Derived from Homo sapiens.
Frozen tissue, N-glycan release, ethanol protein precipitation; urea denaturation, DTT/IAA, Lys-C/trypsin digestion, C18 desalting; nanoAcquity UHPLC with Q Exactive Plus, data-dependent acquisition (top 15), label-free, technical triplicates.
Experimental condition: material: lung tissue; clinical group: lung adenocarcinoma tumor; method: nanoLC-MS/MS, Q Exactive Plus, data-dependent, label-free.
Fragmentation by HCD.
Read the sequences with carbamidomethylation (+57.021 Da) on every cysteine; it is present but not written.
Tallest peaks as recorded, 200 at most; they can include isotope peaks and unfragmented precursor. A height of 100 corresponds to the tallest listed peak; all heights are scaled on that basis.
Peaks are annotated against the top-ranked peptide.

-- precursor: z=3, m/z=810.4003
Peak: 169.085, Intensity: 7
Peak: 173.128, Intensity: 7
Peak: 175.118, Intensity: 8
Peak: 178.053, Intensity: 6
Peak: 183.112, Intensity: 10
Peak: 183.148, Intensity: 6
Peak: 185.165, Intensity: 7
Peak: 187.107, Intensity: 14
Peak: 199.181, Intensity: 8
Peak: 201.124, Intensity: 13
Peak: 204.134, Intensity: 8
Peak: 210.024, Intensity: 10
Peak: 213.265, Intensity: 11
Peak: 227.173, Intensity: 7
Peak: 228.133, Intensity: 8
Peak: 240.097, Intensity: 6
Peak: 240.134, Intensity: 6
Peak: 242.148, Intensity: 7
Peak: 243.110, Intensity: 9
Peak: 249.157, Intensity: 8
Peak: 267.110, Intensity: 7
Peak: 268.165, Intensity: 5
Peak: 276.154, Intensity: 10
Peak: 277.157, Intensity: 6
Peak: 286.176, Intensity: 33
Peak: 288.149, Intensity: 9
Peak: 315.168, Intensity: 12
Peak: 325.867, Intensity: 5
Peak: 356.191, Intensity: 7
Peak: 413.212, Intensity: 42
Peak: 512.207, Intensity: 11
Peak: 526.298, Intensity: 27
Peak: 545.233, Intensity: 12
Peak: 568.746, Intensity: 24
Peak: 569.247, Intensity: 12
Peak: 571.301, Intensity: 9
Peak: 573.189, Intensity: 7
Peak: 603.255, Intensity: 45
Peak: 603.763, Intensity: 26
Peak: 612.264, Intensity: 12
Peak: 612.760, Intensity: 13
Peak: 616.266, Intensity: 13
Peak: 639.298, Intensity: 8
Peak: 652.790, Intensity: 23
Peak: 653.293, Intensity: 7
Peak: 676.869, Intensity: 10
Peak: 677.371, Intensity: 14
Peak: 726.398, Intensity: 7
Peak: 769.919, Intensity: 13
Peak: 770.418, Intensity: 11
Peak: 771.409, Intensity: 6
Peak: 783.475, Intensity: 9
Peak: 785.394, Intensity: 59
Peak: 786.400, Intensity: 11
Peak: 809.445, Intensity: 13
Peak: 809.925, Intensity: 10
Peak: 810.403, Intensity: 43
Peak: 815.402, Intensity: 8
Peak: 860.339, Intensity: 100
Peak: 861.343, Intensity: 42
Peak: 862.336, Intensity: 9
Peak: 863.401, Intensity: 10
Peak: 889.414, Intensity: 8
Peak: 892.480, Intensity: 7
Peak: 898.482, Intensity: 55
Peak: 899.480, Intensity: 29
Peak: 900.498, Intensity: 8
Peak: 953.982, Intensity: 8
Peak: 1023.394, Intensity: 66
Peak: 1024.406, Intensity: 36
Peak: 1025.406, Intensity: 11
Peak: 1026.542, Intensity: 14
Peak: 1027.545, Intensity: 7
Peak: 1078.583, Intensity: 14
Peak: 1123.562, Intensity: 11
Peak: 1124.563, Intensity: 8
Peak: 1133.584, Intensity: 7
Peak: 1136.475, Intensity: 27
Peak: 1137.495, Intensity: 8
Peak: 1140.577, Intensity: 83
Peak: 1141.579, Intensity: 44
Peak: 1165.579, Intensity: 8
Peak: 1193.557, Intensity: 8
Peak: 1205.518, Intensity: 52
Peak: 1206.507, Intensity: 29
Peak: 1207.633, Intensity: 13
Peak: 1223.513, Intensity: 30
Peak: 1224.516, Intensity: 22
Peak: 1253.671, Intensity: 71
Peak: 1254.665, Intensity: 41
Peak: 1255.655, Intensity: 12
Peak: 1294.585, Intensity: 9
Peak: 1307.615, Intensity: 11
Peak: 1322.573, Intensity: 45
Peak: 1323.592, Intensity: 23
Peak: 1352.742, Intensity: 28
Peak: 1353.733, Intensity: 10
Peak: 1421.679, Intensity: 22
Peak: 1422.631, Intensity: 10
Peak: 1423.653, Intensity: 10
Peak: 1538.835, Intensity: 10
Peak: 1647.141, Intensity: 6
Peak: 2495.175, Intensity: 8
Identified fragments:
y2 +EK	276.154
y3 +H	413.212
y4 +L	526.298
y6 +CV	785.394
y7 +L	898.482
y8 +Q	1026.542
y9 +N	1140.577
y10 +L	1253.671
y11 +V	1352.742
y11++	676.869
y12++ +V	726.398
y13 +S	1538.835
y13++	769.919
y9-NH3	1123.562
internal SVV-H2O	268.165
internal SVV	286.176
internal LNQ	356.191
y11++ 13C	677.371
y13++ 13C	770.418
y6 13C	786.400
y7 13C	899.480
y8 13C	1027.545
y9-NH3 13C	1124.563
y9 13C	1141.579
y10 13C	1254.665
Match: (ac)-PCAEDYLSVVLNQLCVLHEK (almost certain, 99%)
Molecular formula: C106H169N27O34S2; Error: +1.0 ppm; Intensity explained: 35%; Bonds covered: 11 of 19; Source protein: Albumin (ALB, P02768); Protein positions: 471-490; Precursor neutral mass: 2428.179 Da; Order not fixed by the main ion series: P1-L7, C15-V16, E19-K20